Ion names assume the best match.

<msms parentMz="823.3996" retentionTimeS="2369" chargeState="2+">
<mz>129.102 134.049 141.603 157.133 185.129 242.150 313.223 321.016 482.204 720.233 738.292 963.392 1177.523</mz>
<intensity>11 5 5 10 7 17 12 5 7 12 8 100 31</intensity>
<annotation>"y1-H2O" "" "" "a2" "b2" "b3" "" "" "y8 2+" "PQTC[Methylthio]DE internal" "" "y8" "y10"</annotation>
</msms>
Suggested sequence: ALGVQTLPQTC[Methylthio]DEPK [fairly confident]
Theoretical neutral mass: 1644.7851 Da
Explained intensity: 85%
Backbone bonds with an ion: 4 of 14
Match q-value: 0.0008
Protein: Alpha-2-macroglobulin (A2M, P01023)
Species: Homo sapiens
Precursor neutral mass: 1644.785 Da
Order taken from the database: A1-L2, V4-Q5, T6-L7, P8-K15

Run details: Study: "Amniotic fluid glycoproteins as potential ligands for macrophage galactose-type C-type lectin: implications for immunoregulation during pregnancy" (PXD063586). Organism of origin: Homo sapiens. Experimental condition: material: amniotic fluid. Digestion of the proteins employed trypsin. The instrument used was Orbitrap Exploris 480.